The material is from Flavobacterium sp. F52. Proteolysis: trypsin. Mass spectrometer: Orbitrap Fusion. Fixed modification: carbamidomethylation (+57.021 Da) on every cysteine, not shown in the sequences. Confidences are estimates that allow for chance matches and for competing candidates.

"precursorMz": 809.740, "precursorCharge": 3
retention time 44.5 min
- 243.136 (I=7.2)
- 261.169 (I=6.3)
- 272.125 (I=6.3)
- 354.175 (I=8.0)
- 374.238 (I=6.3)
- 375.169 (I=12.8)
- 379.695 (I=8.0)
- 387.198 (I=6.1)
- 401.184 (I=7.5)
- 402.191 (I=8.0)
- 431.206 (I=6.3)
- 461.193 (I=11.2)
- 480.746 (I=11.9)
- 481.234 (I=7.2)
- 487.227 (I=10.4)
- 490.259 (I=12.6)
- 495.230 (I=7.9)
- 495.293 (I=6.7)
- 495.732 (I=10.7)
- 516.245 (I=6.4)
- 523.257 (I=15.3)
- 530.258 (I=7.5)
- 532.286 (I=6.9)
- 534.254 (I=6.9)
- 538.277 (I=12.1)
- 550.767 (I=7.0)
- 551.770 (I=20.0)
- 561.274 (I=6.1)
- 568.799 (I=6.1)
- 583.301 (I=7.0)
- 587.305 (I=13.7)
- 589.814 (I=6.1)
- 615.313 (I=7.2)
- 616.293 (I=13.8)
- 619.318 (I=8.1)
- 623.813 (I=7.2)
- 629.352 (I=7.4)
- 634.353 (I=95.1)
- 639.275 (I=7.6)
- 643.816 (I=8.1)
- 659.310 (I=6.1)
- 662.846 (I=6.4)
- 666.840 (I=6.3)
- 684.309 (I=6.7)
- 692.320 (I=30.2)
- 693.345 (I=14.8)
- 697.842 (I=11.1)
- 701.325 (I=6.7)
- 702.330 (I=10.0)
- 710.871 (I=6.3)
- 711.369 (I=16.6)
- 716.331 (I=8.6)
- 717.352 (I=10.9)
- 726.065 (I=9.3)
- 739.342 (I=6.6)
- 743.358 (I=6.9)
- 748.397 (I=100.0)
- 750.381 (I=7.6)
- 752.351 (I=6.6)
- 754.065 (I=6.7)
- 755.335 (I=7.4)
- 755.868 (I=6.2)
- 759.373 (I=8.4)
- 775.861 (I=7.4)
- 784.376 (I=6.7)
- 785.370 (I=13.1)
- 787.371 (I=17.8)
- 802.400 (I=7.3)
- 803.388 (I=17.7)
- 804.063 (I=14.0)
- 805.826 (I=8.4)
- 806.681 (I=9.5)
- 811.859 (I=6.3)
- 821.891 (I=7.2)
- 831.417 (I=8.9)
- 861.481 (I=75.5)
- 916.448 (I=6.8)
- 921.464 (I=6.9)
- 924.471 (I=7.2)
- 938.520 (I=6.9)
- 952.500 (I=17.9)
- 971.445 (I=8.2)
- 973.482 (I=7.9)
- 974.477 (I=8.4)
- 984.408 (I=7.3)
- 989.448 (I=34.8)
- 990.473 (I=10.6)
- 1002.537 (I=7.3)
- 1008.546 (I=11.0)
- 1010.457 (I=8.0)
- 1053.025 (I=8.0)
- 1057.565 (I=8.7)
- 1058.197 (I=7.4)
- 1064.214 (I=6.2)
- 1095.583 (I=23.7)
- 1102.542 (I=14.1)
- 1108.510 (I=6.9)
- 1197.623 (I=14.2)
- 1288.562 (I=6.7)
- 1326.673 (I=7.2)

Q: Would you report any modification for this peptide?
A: Yes; deamidation on N1.

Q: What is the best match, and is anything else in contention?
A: N[Deamidated]KTELDTWIETSFLNPYNIK, probability 98%

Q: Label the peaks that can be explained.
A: 374.238 -> y3, 402.191 -> b7²⁺, 495.230 -> b8²⁺, 516.245 -> int LDTW, 530.258 -> int TWIE, 551.770 -> b9²⁺, 587.305 -> b5, 589.814 -> y10-H2O²⁺, 616.293 -> b10²⁺, 634.353 -> y5, 684.309 -> b6-H2O, 701.325 -> b12-H2O²⁺, 702.330 -> b6, 710.871 -> y12-H2O²⁺, 711.369 -> y12-NH3²⁺, 748.397 -> y6, 785.370 -> b7-H2O, 804.063 -> p-NH3³⁺, 861.481 -> y7, 971.445 -> b8-H2O, 989.448 -> b8, 1008.546 -> y8, 1095.583 -> y9, 1102.542 -> b9

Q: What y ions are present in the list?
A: y3, y5, y6, y7, y8 and y9.

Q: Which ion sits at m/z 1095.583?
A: m/z 1095.583 is y9: the last 9 residues (SFLNPYNIK), charge 1+.